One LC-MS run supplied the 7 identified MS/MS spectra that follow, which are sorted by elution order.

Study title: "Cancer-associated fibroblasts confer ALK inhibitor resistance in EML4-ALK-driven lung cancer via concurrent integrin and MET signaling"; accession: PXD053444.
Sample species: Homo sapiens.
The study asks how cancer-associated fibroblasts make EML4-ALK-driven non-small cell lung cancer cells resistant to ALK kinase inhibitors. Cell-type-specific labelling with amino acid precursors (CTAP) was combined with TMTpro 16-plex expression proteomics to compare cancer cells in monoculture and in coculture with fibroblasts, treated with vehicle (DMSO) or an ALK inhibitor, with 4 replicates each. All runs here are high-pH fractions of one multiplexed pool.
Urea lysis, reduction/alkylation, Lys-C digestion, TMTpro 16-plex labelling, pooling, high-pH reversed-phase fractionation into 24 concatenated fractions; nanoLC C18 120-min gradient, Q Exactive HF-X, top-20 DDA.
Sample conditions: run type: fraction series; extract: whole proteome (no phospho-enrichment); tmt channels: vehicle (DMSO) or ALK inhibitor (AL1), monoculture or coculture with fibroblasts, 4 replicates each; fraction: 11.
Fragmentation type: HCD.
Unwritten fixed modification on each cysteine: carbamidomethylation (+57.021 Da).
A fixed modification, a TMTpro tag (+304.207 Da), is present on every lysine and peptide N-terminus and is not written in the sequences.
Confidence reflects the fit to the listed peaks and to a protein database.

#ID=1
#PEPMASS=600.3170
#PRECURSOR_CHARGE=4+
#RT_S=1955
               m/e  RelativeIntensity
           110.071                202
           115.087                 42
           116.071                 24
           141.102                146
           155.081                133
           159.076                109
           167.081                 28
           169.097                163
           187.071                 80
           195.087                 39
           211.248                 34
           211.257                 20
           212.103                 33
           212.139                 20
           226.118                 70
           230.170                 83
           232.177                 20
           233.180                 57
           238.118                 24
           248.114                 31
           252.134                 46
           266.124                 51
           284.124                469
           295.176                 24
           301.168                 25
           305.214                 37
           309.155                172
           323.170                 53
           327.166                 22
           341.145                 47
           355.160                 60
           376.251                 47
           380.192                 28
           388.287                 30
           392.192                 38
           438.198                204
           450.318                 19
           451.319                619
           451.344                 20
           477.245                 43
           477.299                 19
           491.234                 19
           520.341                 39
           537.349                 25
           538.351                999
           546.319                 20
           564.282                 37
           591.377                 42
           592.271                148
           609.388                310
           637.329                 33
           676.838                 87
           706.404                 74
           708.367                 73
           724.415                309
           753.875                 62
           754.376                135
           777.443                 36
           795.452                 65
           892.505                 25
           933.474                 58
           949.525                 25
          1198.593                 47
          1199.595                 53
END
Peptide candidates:
* ATCAPQHGAPGPGPADASK, confident
Modified residues: only the fixed ones
Matched intensity: 85%
Observed mass: 2397.239 Da
Peak identities: 451.319 y1, 538.351 y2, 609.388 y3, 724.415 y4, 795.452 y5, 892.505 y6, 949.525 y7, 376.251 b1, 477.299 b2, 637.329 b3, 708.367 b4, 933.474 b6, 564.282 b8++, 1198.593 b9, 676.838 b11++, 753.875 b13++, 520.341 y2-H2O, 591.377 y3-H2O, 706.404 y4-H2O, 777.443 y5-H2O, 141.102 int AP-CO, 155.081 int PG, 159.076 int AS, 169.097 int AP, 187.071 int AD, 195.087 int HG, 212.103 int GPG, 226.118 int PQ, 252.134 int PGP, 266.124 int QH, 284.124 int PAD, 309.155 int PGPG, 323.170 int APGP, 341.145 int GPAD, 355.160 int PADA, 438.198 int PGPAD, 477.245 int PGPGPA, 491.234 int PQHGA, 110.071 imm(H), 305.214 intact tag, 1199.595 b9 iso1

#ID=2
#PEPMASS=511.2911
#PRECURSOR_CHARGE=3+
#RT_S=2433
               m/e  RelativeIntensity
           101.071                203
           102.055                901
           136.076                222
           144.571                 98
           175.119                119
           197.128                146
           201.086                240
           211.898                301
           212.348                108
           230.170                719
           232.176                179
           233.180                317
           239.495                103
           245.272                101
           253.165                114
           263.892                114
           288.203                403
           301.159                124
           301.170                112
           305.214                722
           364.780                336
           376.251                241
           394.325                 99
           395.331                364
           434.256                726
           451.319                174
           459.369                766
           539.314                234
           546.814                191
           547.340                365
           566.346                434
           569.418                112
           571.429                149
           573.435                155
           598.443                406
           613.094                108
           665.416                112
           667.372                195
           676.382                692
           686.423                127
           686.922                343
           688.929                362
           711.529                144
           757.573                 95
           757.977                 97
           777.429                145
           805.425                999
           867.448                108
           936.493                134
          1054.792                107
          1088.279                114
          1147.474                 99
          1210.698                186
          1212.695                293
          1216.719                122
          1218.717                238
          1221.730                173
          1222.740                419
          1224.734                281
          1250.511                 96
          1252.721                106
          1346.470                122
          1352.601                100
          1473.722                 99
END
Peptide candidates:
* AYQAEVDK, fairly confident
Modified residues: only the fixed ones
Matched intensity: 23%
Observed mass: 1530.851 Da
Peak identities: 451.319 y1, 566.346 y2, 665.416 y3, 376.251 b1, 539.314 b2, 667.372 b3, 867.448 b5, 777.429 y4-NH3, 101.071 imm(Q), 102.055 imm(E), 136.076 imm(Y), 305.214 intact tag

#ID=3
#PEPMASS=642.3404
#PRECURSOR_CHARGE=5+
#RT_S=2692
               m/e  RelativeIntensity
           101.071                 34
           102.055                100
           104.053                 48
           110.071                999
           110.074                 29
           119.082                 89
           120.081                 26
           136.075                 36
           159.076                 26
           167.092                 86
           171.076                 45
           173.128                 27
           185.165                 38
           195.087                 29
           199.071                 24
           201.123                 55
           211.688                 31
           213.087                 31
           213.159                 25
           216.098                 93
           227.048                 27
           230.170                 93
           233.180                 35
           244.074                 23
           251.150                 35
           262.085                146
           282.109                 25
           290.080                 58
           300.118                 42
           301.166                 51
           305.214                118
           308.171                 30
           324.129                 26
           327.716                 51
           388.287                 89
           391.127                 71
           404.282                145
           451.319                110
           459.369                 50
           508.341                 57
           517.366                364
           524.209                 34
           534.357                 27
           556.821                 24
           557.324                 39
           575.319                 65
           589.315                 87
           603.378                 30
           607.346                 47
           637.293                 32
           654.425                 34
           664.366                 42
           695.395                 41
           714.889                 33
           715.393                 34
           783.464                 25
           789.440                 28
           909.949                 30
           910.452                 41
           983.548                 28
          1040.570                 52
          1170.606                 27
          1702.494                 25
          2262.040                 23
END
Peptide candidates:
* VLHEAEGHIVTCETNTGEVYRGK, confident
Modified residues: only the fixed ones
Matched intensity: 75%
Observed mass: 3206.666 Da
Peak identities: 451.319 y1, 508.341 y2, 556.821 y7++, 607.346 y8++, 664.366 y9++, 714.889 y10++, 909.949 y13++, 404.282 b1, 517.366 b2, 654.425 b3, 327.716 b3++, 783.464 b4, 983.548 b6, 1040.570 b7, 589.315 b8++, 695.395 b10++, 159.076 int TG, 167.092 int GH-CO, 173.128 int VT-CO, 185.165 int IV-CO, 195.087 int GH, 201.123 int VT, 213.159 int IV, 216.098 int TN, 244.074 int TC-H2O, 251.150 int LH, 262.085 int TC, 290.080 int CE, 308.171 int GHI, 324.129 int EGH, 391.127 int TCE, 102.055 imm(E), 110.071 imm(H), 136.075 imm(Y), 305.214 intact tag, 715.393 y10++ iso1, 910.452 y13++ iso1

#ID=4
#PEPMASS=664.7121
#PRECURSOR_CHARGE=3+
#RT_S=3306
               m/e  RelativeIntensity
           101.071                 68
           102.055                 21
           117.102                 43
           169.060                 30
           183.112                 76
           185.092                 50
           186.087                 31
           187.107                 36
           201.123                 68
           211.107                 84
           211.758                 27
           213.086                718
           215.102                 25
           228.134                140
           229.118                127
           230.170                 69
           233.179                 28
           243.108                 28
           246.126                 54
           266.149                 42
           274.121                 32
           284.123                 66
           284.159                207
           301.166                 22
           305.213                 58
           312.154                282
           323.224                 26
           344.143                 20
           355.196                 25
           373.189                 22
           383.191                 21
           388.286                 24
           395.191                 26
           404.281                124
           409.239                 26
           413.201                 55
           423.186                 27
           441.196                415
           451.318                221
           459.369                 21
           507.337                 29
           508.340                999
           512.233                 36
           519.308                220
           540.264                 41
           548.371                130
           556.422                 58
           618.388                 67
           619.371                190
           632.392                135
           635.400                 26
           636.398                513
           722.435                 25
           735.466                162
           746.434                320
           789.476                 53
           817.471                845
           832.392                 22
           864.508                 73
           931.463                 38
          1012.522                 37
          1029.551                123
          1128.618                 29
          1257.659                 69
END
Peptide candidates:
* VDINAPDVEVQGK, confident
Modified residues: only the fixed ones
Matched intensity: 82%
Observed mass: 1991.114 Da
Peak identities: 451.318 y1, 508.340 y2, 636.398 y3, 735.466 y4, 864.508 y5, 404.281 b1, 519.308 b2, 632.392 b3, 746.434 b4, 817.471 b5, 1029.551 b7, 1128.618 b8, 1257.659 b9, 618.388 y3-H2O, 619.371 y3-NH3, 1012.522 b7-NH3, 789.476 a5, 185.092 int PD-CO, 186.087 int NA, 187.107 int DV-CO, 201.123 int DI-CO, 213.086 int PD, 215.102 int DV, 228.134 int IN, 229.118 int DI, 284.123 int APD, 312.154 int PDV, 344.143 int DVE, 383.191 int APDV, 441.196 int PDVE, 540.264 int PDVEV, 101.071 imm(Q), 102.055 imm(E), 305.213 intact tag

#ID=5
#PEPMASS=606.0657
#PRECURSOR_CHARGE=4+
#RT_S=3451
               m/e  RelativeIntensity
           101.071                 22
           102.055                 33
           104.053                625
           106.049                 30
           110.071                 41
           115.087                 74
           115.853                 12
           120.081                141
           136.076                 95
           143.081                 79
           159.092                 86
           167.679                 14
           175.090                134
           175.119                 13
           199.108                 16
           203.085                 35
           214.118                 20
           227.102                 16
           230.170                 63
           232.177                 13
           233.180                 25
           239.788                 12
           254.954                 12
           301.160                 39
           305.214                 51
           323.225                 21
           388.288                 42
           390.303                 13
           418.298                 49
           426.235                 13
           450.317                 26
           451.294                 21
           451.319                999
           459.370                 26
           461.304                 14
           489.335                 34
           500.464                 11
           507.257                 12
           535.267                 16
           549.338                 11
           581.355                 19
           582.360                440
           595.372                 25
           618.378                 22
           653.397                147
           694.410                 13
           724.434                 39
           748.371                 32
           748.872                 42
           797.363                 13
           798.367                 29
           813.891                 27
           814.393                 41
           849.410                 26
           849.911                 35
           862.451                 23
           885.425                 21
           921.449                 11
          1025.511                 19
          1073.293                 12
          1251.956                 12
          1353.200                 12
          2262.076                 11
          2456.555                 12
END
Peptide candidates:
* LAEQAERYDDMAAAMK, confident
Modified residues: only the fixed ones
Matched intensity: 76%
Observed mass: 2420.234 Da
Peak identities: 451.319 y1, 582.360 y2, 653.397 y3, 724.434 y4, 418.298 b1, 489.335 b2, 618.378 b3, 748.371 b10++, 813.891 b11++, 849.410 b12++, 390.303 a1, 115.087 int AA-CO, 143.081 int AA, 175.090 int MA-CO, 203.085 int MA, 214.118 int AAA, 101.071 imm(Q), 102.055 imm(E), 104.053 imm(M), 136.076 imm(Y), 305.214 intact tag, 748.872 b10++ iso1, 814.393 b11++ iso1, 849.911 b12++ iso1

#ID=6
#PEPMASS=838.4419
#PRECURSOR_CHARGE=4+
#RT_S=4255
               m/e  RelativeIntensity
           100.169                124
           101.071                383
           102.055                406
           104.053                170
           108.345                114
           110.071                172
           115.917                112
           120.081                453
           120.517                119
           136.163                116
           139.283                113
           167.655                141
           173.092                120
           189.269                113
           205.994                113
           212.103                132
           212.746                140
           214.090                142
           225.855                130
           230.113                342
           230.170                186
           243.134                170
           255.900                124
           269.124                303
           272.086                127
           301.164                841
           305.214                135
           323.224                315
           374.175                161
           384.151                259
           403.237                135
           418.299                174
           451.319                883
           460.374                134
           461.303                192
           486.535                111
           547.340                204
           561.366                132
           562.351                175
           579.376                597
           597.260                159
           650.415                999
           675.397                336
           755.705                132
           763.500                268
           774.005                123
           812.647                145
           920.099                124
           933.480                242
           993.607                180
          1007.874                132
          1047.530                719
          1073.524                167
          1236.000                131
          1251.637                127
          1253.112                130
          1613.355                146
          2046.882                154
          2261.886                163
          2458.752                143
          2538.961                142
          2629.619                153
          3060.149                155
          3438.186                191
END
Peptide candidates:
* LEQEENPGNDNVTIMELQTQLAQK, fairly confident
Modified residues: only the fixed ones
Matched intensity: 47%
Observed mass: 3349.738 Da
Peak identities: 451.319 y1, 579.376 y2, 650.415 y3, 763.500 y4, 418.299 b1, 547.340 b2, 675.397 b3, 933.480 b5, 1047.530 b6, 561.366 y2-H2O, 562.351 y2-NH3, 269.124 int NPG, 374.175 int IME, 384.151 int PGND, 597.260 int PGNDNV, 101.071 imm(Q), 102.055 imm(E), 104.053 imm(M), 305.214 intact tag

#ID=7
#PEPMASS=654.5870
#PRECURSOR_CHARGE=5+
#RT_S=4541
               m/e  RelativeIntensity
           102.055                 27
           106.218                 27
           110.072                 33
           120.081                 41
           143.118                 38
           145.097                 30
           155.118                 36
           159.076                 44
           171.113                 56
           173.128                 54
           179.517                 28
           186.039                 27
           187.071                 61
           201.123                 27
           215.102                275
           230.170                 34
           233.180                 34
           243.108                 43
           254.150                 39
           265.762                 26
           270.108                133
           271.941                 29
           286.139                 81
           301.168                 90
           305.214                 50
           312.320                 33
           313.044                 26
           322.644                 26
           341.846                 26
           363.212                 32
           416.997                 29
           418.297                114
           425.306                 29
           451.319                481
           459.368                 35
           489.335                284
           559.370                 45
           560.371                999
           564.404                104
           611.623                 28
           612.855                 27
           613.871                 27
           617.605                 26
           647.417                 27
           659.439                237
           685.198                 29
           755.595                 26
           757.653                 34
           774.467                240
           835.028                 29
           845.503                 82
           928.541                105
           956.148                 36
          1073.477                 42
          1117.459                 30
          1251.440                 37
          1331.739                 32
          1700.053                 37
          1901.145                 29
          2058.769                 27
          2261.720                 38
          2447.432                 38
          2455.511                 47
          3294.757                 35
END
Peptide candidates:
* LAAVDATVNQVLASRYGIRGFPTIK, fairly confident
Modified residues: only the fixed ones
Matched intensity: 69%
Observed mass: 3267.899 Da
Peak identities: 451.319 y1, 564.404 y2, 418.297 b1, 489.335 b2, 560.371 b3, 659.439 b4, 774.467 b5, 845.503 b6, 928.541 b7-H2O, 143.118 int AV-CO, 159.076 int AS, 171.113 int AV, 173.128 int TV-CO, 187.071 int DA, 201.123 int TV, 215.102 int VD, 243.108 int NQ, 286.139 int AVD, 120.081 imm(F), 305.214 intact tag